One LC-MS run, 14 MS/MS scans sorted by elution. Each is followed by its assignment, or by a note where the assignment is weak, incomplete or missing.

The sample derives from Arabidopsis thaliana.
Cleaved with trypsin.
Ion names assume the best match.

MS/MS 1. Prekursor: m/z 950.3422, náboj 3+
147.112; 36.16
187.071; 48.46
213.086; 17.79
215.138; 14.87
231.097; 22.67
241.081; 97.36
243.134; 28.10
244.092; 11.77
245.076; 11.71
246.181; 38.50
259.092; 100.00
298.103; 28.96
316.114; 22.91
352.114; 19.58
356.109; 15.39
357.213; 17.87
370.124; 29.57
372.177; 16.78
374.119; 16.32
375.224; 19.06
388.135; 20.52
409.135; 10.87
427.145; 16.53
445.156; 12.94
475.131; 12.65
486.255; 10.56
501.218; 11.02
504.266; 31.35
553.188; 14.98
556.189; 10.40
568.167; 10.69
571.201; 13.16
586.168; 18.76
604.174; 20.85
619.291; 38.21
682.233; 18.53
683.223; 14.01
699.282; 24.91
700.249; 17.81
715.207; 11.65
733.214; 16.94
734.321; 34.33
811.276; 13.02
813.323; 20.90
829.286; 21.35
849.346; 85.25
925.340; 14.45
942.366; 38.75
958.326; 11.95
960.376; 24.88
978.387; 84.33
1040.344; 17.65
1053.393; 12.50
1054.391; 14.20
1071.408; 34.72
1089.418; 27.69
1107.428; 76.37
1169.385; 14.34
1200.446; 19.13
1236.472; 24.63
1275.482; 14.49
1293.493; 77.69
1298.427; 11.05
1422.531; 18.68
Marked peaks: 147.112 = y(1), 246.181 = y(2), 375.224 = y(3), 504.266 = y(4), 619.291 = y(5), 734.321 = y(6), 849.346 = y(7), 978.387 = y(8), 1107.428 = y(9), 1236.472 = y(10), 1293.493 = y(11), 1422.531 = y(12), 243.134 = b(2), 372.177 = b(3), 501.218 = b(4), 1040.344 = b(8), 1169.385 = b(9), 1298.427 = b(10), 357.213 = y(3)-18, 486.255 = y(4)-18, 960.376 = y(8)-18, 1089.418 = y(9)-18, 1275.482 = y(11)-18, 699.282 = b(6)-98, 813.323 = b(7)-98, 942.366 = b(8)-98, 1071.408 = b(9)-98, 1200.446 = b(10)-98, 215.138 = a(2), 187.071 = int. EG, 231.097 = int. EE-28, 241.081 = int. EE-18, 244.092 = int. EN, 245.076 = int. ED, 259.092 = int. EE, 298.103 = int. EEG-18, 316.114 = int. EEG, 356.109 = int. EED-18, 370.124 = int. EEE-18, 374.119 = int. EED, 388.135 = int. EEE, 445.156 = int. EEEG, 475.131 = int. EDDD
Potential peptides:
* IEEES[Phospho]ENEEEEEGEEEDDDEEVK (confidence 95%)

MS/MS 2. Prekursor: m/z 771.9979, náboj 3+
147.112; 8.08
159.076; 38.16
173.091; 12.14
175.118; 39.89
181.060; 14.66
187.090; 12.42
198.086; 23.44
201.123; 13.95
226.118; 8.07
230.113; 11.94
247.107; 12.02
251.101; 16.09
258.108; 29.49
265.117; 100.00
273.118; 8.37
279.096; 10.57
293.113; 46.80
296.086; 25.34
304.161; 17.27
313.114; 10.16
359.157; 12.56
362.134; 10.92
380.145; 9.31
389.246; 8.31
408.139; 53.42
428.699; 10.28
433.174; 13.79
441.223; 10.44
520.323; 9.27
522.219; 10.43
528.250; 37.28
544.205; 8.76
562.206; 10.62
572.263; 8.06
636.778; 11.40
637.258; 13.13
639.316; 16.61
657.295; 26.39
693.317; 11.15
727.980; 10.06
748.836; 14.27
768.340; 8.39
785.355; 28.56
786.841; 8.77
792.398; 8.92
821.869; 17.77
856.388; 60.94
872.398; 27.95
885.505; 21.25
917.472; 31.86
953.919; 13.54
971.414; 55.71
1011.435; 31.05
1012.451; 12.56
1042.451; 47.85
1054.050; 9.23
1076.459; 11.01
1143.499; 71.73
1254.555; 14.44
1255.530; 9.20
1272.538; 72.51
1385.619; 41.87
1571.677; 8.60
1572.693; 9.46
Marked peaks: 175.118 = y(1), 304.161 = y(2), 441.223 = y(3), 528.250 = y(4), 657.295 = y(5), 785.355 = y(6), 856.388 = y(7), 428.699 = y(7)^2+, 971.414 = y(8), 1143.499 = y(10), 572.263 = y(10)^2+, 636.778 = y(11)^2+, 1385.619 = y(12), 693.317 = y(12)^2+, 1571.677 = y(13), 821.869 = y(14)^2+, 872.398 = y(15)^2+, 953.919 = y(16)^2+, 1011.435 = y(17)^2+, 293.113 = b(2), 408.139 = b(3), 1042.451 = b(8), 1272.538 = b(10), 1255.530 = y(11)-17, 265.117 = a(2), 380.145 = a(3), 173.091 = int. TA, 230.113 = int. AE[Carbamidomethyl]-28, 251.101 = int. DY-28, 258.108 = int. AE[Carbamidomethyl], 279.096 = int. DY, 359.157 = int. TAE[Carbamidomethyl], 522.219 = int. YTAE[Carbamidomethyl], 1572.693 = y(13) iso1
Potential peptides:
* YEDYTAE[Carbamidomethyl]IETADAQESHER (confidence 90%)

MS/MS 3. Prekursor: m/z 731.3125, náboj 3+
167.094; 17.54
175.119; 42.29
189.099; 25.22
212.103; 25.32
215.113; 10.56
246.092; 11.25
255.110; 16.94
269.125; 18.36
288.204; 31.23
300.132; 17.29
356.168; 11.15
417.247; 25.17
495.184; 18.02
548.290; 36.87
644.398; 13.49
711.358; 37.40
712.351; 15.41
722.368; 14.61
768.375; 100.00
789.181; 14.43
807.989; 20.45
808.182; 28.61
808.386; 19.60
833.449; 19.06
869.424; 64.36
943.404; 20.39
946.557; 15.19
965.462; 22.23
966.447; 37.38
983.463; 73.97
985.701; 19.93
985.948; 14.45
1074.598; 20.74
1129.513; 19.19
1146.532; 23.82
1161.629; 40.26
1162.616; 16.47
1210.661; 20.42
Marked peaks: 175.119 = y(1), 288.204 = y(2), 417.247 = y(3), 548.290 = y(4), 711.358 = y(5), 768.375 = y(6), 869.424 = y(7), 983.463 = y(8), 1146.532 = y(9), 965.462 = y(8)-18, 966.447 = y(8)-17, 1129.513 = y(9)-17, 943.404 = y(17)-17^2+, 212.103 = int. NP, 246.092 = int. MN, 269.125 = int. PNG, 300.132 = int. NGAG
Potential peptides:
* SSNPNGAGDMNYNTGYMELR via the M+1 peak (confidence 90%)

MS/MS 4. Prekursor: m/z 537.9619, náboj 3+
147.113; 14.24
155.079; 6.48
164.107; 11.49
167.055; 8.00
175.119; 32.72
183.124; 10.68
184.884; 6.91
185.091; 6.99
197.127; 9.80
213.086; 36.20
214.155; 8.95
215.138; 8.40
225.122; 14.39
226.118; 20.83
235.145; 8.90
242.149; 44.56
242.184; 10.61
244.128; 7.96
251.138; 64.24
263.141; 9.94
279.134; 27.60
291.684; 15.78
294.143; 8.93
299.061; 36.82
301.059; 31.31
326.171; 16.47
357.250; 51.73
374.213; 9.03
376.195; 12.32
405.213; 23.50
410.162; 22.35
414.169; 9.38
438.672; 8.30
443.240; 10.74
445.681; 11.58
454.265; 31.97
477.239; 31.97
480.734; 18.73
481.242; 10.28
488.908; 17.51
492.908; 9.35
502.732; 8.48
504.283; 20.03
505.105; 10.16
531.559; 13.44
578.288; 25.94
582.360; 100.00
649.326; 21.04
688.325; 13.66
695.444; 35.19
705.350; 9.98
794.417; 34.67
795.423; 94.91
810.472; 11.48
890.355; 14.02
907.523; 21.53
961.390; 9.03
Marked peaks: 147.113 = y(1), 357.250 = y(3), 582.360 = y(5), 291.684 = y(5)^2+, 695.444 = y(6), 810.472 = y(7), 907.523 = y(8), 454.265 = y(8)^2+, 242.149 = b(2), 405.213 = b(3), 504.283 = b(4), 705.350 = b(6), 242.184 = y(2)-18, 225.122 = b(2)-17, 688.325 = b(6)-17, 214.155 = a(2), 326.171 = int. PDL
Potential peptides:
* IQYVSNPDLPQPLK (confidence 99%)

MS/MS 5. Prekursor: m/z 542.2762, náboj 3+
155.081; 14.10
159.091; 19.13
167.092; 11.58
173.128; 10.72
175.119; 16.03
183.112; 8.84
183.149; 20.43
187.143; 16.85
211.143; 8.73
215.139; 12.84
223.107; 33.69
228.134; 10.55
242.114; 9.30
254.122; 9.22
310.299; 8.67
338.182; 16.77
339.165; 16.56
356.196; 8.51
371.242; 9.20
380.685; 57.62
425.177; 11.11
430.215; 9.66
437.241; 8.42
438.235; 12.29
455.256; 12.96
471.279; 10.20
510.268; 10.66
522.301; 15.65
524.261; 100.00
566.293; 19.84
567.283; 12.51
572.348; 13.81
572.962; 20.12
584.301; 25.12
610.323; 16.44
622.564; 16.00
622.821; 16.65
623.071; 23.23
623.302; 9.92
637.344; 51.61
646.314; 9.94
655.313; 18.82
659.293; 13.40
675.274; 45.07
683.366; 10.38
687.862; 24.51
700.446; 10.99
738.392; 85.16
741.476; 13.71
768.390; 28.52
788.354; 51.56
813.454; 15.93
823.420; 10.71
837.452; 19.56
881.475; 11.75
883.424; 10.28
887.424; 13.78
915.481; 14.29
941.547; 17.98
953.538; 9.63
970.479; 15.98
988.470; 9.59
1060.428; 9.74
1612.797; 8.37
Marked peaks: 175.119 = y(1), 338.182 = y(2), 524.261 = y(3), 637.344 = y(4), 738.392 = y(5), 837.452 = y(6), 687.862 = y(10)^2+, 675.274 = b(5), 788.354 = b(6), 887.424 = b(7), 988.470 = b(8), 254.122 = y(3)-17^2+, 223.107 = a(2), 187.143 = int. TL-28, 215.139 = int. TL, 425.177 = int. TH[Carbamidomethyl]E, 159.091 = imm(W)
Potential peptides:
* SYTH[Carbamidomethyl]EIVTLWYR (confidence 60%)
* SYTHE[Carbamidomethyl]IVTLWYR (confidence 15%)
The site of the modification is ambiguous.

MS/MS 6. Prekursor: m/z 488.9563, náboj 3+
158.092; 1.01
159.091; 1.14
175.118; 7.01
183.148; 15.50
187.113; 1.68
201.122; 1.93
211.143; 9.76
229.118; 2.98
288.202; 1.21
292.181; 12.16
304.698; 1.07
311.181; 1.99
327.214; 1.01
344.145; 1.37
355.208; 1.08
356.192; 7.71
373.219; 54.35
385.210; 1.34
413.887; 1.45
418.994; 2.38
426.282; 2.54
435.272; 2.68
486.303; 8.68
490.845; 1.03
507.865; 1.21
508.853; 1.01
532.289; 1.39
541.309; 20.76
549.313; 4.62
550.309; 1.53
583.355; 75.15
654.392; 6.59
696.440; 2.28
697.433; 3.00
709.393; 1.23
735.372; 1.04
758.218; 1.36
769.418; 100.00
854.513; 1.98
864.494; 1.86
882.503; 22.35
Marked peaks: 175.118 = y(1), 373.219 = y(3), 187.113 = y(3)^2+, 486.303 = y(4), 583.355 = y(5), 292.181 = y(5)^2+, 696.440 = y(6), 327.214 = b(2), 426.282 = b(3), 541.309 = b(4), 654.392 = b(5), 769.418 = b(6), 385.210 = b(6)^2+, 882.503 = b(7), 158.092 = y(1)-17, 355.208 = y(3)-18, 356.192 = y(3)-17, 864.494 = b(7)-18, 854.513 = a(7), 183.148 = int. LP-28, 201.122 = int. DL-28, 211.143 = int. LP, 229.118 = int. DL, 344.145 = int. DLD
Potential peptides:
* [Carbamidomethyl]-RLVDLDLPIPTR (confidence 70%)

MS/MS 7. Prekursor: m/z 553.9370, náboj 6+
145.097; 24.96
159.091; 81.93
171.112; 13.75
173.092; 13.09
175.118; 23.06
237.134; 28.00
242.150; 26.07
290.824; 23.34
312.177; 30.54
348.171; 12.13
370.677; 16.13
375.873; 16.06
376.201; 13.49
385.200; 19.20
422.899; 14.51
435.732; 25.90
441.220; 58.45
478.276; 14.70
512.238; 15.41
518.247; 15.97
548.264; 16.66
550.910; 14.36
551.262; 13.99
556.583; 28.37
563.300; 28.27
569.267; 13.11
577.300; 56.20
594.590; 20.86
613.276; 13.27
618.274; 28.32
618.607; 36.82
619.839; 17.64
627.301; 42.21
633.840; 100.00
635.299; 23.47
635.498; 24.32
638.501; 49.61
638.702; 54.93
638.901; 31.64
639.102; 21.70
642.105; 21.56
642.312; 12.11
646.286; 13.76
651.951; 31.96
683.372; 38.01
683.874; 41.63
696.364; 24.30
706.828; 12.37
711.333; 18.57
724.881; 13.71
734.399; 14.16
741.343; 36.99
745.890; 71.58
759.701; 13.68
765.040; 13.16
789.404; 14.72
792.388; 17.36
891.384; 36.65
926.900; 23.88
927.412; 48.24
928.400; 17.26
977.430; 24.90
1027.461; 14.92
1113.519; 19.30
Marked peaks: 175.118 = y(1), 312.177 = y(2), 441.220 = y(3), 627.301 = y(4), 741.343 = y(5), 927.412 = y(6), 1113.519 = y(8), 891.384 = y(14)^2+, 594.590 = y(14)^3+, 926.900 = y(15)^2+, 618.274 = y(15)^3+, 977.430 = y(16)^2+, 651.951 = y(16)^3+, 242.150 = b(2), 478.276 = b(4), 435.732 = b(7)^2+, 290.824 = b(7)^3+, 577.300 = b(9)^2+, 385.200 = b(9)^3+, 633.840 = b(10)^2+, 422.899 = b(10)^3+, 683.372 = b(11)^2+, 765.040 = b(20)^3+, 548.264 = y(8)-18^2+, 724.881 = b(12)-18^2+, 145.097 = int. TA-28, 173.092 = int. TA, 237.134 = int. VH, 789.404 = int. PTH[Carbamidomethyl]PWL, 159.091 = imm(W), 618.607 = y(15)^3+ iso1, 683.874 = b(11)^2+ iso1
Potential peptides:
* IQVHPTH[Carbamidomethyl]PWLVTADDSDHVSVWNWEHR (confidence 65%)

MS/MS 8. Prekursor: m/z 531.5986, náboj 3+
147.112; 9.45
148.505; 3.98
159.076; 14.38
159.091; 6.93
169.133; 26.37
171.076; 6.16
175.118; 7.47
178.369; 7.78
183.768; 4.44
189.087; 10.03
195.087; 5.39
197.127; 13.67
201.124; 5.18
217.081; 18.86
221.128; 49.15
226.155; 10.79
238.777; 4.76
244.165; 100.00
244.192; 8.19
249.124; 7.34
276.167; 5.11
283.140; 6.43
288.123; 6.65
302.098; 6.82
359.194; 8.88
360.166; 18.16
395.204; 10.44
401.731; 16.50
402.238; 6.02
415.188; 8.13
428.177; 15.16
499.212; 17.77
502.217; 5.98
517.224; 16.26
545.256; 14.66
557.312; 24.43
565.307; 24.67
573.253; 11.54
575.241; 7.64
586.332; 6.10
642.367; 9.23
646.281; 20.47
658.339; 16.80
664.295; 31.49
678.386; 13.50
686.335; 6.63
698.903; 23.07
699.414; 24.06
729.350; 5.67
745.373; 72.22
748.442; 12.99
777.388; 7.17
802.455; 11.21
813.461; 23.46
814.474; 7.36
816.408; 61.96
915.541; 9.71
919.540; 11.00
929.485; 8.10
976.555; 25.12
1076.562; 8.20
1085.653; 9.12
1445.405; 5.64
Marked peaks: 147.112 = y(1), 244.165 = y(2), 359.194 = y(3), 545.256 = y(4), 658.339 = y(5), 745.373 = y(6), 816.408 = y(7), 929.485 = y(8), 1076.562 = y(9), 217.081 = b(2), 517.224 = b(6), 664.295 = b(7), 226.155 = y(2)-18, 428.177 = b(5)-18, 499.212 = b(6)-18, 646.281 = b(7)-18, 189.087 = a(2), 159.076 = int. AS, 201.124 = int. SL, 302.098 = int. E[Carbamidomethyl]D, 502.217 = int. SLE[Carbamidomethyl]D
Potential peptides:
* TDAASAFLASLE[Carbamidomethyl]DPK (confidence 70%)

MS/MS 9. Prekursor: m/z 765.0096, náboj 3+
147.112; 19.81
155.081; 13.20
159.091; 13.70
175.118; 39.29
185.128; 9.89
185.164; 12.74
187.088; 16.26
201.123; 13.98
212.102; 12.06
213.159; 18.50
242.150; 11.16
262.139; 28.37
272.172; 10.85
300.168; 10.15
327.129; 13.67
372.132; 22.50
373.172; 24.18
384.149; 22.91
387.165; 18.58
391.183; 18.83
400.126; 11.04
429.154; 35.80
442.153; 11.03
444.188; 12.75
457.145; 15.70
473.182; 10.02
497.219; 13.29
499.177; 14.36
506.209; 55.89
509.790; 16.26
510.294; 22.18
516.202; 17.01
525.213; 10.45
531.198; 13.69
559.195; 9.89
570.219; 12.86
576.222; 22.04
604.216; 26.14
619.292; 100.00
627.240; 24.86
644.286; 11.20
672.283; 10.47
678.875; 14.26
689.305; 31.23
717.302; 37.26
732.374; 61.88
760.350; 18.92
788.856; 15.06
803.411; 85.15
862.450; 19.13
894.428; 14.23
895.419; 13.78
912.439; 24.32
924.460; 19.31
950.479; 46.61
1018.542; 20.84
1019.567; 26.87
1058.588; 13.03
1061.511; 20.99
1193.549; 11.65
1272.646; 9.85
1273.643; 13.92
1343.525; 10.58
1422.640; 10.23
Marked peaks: 147.112 = y(1), 262.139 = y(2), 391.183 = y(3), 506.209 = y(4), 619.292 = y(5), 732.374 = y(6), 803.411 = y(7), 950.479 = y(8), 1193.549 = y(10), 1422.640 = y(12), 760.350 = y(13)^2+, 788.856 = y(14)^2+, 457.145 = b(5), 604.216 = b(6), 717.302 = b(7), 1343.525 = b(13), 373.172 = y(3)-18, 187.088 = y(3)-18^2+, 1061.511 = y(9)-17, 429.154 = a(5), 576.222 = a(6), 689.305 = a(7), 155.081 = int. GP, 185.128 = int. AI, 212.102 = int. PN, 327.129 = int. PND, 384.149 = int. GPND, 387.165 = int. D[Dehydrated]AAF, 400.126 = int. C[Carbamidomethyl]D[Dehydrated]AA, 442.153 = int. PNDD, 473.182 = int. LDED
Potential peptides:
* GC[Carbamidomethyl]D[Dehydrated]AAFIGPNDDQFAILDEDK (confidence 85%)

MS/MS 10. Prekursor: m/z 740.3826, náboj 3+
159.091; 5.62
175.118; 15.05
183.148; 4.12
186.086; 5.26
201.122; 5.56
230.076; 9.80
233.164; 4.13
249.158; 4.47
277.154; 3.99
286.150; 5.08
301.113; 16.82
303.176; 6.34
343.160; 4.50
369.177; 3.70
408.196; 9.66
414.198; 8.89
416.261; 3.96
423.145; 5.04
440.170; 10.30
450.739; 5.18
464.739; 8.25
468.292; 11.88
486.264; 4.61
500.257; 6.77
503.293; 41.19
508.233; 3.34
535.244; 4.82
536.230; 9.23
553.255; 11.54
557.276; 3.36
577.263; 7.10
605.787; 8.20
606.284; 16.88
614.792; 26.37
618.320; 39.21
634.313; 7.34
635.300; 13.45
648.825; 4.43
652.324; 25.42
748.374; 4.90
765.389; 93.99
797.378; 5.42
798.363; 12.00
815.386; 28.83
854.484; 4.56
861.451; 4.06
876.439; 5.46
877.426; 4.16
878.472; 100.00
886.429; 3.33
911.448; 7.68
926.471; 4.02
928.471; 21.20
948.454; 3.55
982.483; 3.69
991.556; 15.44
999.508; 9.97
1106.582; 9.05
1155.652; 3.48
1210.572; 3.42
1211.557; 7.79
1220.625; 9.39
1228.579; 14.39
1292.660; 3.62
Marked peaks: 175.118 = y(1), 303.176 = y(2), 416.261 = y(3), 503.293 = y(4), 618.320 = y(5), 765.389 = y(6), 878.472 = y(7), 991.556 = y(8), 1106.582 = y(9), 1220.625 = y(10), 440.170 = b(3), 553.255 = b(4), 652.324 = b(5), 815.386 = b(6), 408.196 = b(6)^2+, 928.471 = b(7), 464.739 = b(7)^2+, 999.508 = b(8), 500.257 = b(8)^2+, 557.276 = b(9)^2+, 1228.579 = b(10), 614.792 = b(10)^2+, 286.150 = y(2)-17, 486.264 = y(4)-17, 861.451 = y(7)-17, 423.145 = b(3)-17, 535.244 = b(4)-18, 536.230 = b(4)-17, 634.313 = b(5)-18, 635.300 = b(5)-17, 797.378 = b(6)-18, 798.363 = b(6)-17, 911.448 = b(7)-17, 982.483 = b(8)-17, 1210.572 = b(10)-18, 1211.557 = b(10)-17, 605.787 = b(10)-18^2+, 606.284 = b(10)-17^2+, 186.086 = int. AN, 201.122 = int. SL, 230.076 = int. ND, 249.158 = int. YL-28, 277.154 = int. YL, 301.113 = int. AND, 343.160 = int. NDI, 414.198 = int. LAND
Potential peptides:
* [Carbamyl]-QMHIVYLANDILFDSLQR (confidence 55%)

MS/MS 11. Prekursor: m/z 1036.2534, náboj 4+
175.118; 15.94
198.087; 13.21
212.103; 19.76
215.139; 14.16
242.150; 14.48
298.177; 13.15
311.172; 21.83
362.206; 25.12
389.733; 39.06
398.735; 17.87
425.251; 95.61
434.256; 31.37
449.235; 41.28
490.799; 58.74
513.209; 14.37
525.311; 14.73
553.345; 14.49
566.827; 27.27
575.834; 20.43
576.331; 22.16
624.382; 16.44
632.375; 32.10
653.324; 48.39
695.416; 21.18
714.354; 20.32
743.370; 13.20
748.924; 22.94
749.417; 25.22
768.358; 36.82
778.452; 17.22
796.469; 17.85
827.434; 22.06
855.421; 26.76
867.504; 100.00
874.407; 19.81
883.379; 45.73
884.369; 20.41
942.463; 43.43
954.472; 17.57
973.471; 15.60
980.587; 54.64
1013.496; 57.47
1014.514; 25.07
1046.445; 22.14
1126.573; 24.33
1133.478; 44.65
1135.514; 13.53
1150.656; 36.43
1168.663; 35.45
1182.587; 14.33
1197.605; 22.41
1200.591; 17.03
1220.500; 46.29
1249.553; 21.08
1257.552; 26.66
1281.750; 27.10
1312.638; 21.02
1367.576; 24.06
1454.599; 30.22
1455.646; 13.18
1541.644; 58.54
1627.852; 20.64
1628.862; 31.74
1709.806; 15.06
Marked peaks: 362.206 = y(3), 449.235 = y(4), 653.324 = y(6), 768.358 = y(7), 883.379 = y(8), 1046.445 = y(9), 1133.478 = y(10), 1220.500 = y(11), 1367.576 = y(12), 1454.599 = y(13), 1541.644 = y(14), 1257.552 = y(24)^2+, 553.345 = b(5), 624.382 = b(6), 695.416 = b(7), 796.469 = b(8), 398.735 = b(8)^2+, 867.504 = b(9), 434.256 = b(9)^2+, 980.587 = b(10), 490.799 = b(10)^2+, 1168.663 = b(12), 1281.750 = b(13), 748.924 = b(15)^2+, 778.452 = b(8)-18, 389.733 = b(8)-18^2+, 425.251 = b(9)-18^2+, 525.311 = b(11)-18^2+, 1150.656 = b(12)-18, 575.834 = b(12)-18^2+, 576.331 = b(12)-17^2+, 632.375 = b(13)-18^2+, 215.139 = int. TI, 242.150 = int. IQ, 298.177 = int. ISP
Potential peptides:
* RISPVAATAISTIQSMPLSGFGNSNVSSFSSYDDGFSSQK via the M+1 peak (confidence 95%)

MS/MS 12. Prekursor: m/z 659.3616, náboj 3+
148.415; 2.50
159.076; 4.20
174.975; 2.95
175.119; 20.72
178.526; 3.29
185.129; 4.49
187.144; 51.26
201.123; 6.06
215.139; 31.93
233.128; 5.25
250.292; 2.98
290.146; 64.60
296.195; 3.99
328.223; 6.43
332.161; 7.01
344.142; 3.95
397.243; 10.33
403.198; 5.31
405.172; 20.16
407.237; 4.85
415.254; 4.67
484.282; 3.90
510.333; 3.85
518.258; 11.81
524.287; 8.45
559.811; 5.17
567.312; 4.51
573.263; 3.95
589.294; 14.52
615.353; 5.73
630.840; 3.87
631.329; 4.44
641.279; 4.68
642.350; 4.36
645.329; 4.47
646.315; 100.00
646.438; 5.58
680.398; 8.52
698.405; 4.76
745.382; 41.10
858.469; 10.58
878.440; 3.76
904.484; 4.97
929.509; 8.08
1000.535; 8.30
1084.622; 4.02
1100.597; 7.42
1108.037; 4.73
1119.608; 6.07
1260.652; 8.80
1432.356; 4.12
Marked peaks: 175.119 = y(1), 290.146 = y(2), 405.172 = y(3), 518.258 = y(4), 589.294 = y(5), 646.315 = y(6), 745.382 = y(7), 858.469 = y(8), 929.509 = y(9), 1000.535 = y(10), 1260.652 = y(12), 215.139 = b(2), 328.223 = b(3), 415.254 = b(4), 397.243 = b(4)-18, 510.333 = b(5)-18, 698.405 = b(7)-18, 1100.597 = b(11)-18, 187.144 = a(2), 185.129 = int. AL, 201.123 = int. LS, 332.161 = int. PYA, 344.142 = int. LN[Deamidated]D, 403.198 = int. PYAA, 615.353 = int. PYAALV
Potential peptides:
* TILSISTPYAALVGALN[Deamidated]DR (confidence 99%)

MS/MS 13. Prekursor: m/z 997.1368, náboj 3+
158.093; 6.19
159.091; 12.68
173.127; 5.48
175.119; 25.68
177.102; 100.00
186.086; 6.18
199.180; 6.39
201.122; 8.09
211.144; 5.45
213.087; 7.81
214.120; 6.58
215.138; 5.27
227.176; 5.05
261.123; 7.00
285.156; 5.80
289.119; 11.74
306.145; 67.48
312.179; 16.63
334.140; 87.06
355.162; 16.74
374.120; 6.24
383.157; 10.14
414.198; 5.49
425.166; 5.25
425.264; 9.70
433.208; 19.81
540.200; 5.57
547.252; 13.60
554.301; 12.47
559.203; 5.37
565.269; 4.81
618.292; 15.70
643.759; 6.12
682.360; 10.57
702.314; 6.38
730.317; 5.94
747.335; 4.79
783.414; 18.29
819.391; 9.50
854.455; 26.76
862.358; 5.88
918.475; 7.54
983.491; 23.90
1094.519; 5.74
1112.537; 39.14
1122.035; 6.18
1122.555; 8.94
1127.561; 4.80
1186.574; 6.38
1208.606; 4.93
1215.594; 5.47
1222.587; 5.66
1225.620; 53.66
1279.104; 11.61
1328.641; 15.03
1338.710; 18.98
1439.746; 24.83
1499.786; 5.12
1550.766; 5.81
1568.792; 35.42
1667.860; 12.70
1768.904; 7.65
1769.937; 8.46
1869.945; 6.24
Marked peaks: 175.119 = y(1), 312.179 = y(2), 425.264 = y(3), 554.301 = y(4), 682.360 = y(5), 783.414 = y(6), 854.455 = y(7), 983.491 = y(8), 1112.537 = y(9), 1225.620 = y(10), 1338.710 = y(11), 1439.746 = y(12), 1568.792 = y(13), 1667.860 = y(14), 1768.904 = y(15), 1869.945 = y(16), 1122.035 = y(19)^2+, 1186.574 = y(20)^2+, 1279.104 = y(22)^2+, 1328.641 = y(23)^2+, 334.140 = b(2), 433.208 = b(3), 547.252 = b(4), 618.292 = b(5), 747.335 = b(6), 862.358 = b(7), 158.093 = y(1)-17, 1094.519 = y(9)-18, 1208.606 = y(10)-17, 1550.766 = y(13)-18, 730.317 = b(6)-17, 177.102 = a(1), 306.145 = a(2), 173.127 = int. TV-28, 186.086 = int. NA, 199.180 = int. IL-28, 201.122 = int. TV, 214.120 = int. VN, 215.138 = int. TI, 227.176 = int. IL, 285.156 = int. VNA, 374.120 = int. EDE, 414.198 = int. EVNA
Potential peptides:
* [Carbamidomethyl]-FEVNAEDEETTVETILEEATQEIHR (confidence 70%)

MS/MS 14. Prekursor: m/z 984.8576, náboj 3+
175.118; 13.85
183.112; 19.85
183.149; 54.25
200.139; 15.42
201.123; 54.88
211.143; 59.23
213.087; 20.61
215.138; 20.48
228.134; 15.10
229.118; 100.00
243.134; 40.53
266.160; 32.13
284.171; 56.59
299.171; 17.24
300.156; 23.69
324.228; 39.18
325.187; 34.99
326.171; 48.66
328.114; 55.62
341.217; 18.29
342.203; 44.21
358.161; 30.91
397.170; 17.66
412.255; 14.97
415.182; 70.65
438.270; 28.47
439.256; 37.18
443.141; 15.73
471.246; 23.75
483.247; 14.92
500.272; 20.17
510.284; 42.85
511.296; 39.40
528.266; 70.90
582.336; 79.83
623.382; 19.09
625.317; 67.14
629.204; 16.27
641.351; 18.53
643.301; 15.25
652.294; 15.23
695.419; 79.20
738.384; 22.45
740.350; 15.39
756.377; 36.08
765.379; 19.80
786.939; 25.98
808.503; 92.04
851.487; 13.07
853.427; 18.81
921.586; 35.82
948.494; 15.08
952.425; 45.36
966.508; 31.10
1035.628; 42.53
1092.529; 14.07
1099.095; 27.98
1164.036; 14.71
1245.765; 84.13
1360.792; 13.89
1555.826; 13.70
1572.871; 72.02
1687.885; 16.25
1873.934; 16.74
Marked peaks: 284.171 = y(2), 511.296 = y(4), 582.336 = y(5), 695.419 = y(6), 808.503 = y(7), 921.586 = y(8), 1035.628 = y(9), 1245.765 = y(11), 623.382 = y(11)^2+, 1360.792 = y(12), 1572.871 = y(14), 786.939 = y(14)^2+, 1687.885 = y(15), 1099.095 = y(20)^2+, 229.118 = b(2), 342.203 = b(3), 471.246 = b(4), 528.266 = b(5), 641.351 = b(6), 756.377 = b(7), 853.427 = b(8), 966.508 = b(9), 266.160 = y(2)-18, 948.494 = b(9)-18, 201.123 = a(2), 500.272 = a(5), 183.149 = int. PL-28, 200.139 = int. LN-28, 211.143 = int. PL, 213.087 = int. DP, 215.138 = int. LE-28, 228.134 = int. LN, 243.134 = int. LE, 299.171 = int. IAN, 300.156 = int. LEG, 324.228 = int. PLL, 325.187 = int. PLN, 326.171 = int. LDP, 328.114 = int. DDP, 341.217 = int. LNI, 358.161 = int. DLE, 412.255 = int. IIAN, 415.182 = int. DLEG, 438.270 = int. PLNI, 439.256 = int. LDPL, 443.141 = int. DDPD, 625.317 = int. PLLADD, 652.294 = int. PDDPLN
Potential peptides:
* IDLEGLDPLLADDPDDPLNIIIANIHK (confidence 99%)